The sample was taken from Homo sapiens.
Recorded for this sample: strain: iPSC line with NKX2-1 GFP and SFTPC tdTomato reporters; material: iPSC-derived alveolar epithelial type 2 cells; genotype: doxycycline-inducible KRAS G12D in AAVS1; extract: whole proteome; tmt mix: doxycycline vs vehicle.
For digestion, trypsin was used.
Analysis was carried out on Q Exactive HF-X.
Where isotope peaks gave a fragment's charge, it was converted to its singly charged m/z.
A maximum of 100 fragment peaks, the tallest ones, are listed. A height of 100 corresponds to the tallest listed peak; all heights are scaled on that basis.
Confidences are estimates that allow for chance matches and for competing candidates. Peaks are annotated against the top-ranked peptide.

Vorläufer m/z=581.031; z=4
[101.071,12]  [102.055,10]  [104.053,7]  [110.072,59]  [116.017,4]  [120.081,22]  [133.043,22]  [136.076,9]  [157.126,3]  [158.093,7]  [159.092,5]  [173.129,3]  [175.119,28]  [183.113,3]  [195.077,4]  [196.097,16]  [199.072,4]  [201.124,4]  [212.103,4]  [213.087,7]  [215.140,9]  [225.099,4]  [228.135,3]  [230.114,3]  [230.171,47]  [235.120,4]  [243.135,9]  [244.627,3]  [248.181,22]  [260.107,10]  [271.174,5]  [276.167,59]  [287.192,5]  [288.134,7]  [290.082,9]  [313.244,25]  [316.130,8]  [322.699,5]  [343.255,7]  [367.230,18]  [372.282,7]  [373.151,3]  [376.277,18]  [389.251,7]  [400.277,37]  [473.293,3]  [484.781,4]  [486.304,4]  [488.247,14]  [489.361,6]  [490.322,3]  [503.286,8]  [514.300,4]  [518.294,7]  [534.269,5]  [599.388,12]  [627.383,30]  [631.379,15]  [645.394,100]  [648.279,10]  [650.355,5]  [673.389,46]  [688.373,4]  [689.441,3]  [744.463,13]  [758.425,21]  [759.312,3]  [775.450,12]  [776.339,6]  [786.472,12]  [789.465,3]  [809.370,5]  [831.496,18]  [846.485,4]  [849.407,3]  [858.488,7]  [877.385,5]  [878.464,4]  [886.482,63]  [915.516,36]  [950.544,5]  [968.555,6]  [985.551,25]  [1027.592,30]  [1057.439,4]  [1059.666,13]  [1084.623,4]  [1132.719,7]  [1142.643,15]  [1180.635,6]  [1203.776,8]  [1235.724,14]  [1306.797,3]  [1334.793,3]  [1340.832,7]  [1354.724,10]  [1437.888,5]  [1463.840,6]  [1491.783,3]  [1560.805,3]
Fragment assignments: {"y1 +R": 175.119, "y2 +T": 276.167, "y4 +PD": 488.247, "y4^2+": 244.627, "y5 +C[Carbamidomethyl]": 648.279, "y6 +Q": 776.339, "y7 +T": 877.385, "b1 +[TMT6plex]-H": 367.230, "b2 +F": 514.300, "b3 +I": 627.383, "b4 +M": 758.425, "b5 +Q": 886.482, "b6 +V": 985.551, "b7 +V": 1084.623, "y1-17": 158.093, "y5-17^2+": 316.130, "y6-17": 759.312, "a2": 486.304, "a3": 599.388, "a5": 858.488, "Q immonium": 101.071, "E immonium": 102.055, "M immonium": 104.053, "H immonium": 110.072, "F immonium": 120.081, "C(cam) immonium": 133.043, "whole tag": 230.171}
Proposed peptide: [TMT6plex]-HFIMQVVC[Carbamidomethyl]EATQC[Carbamidomethyl]PDTR, probability 99%
Formula: C95[13C]4H158N27[15N]O30S3; Explained intensity: 41%; Bonds covered: 13 of 16; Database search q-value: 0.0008; Residues whose order the peaks leave open: C8-A10, P14-D15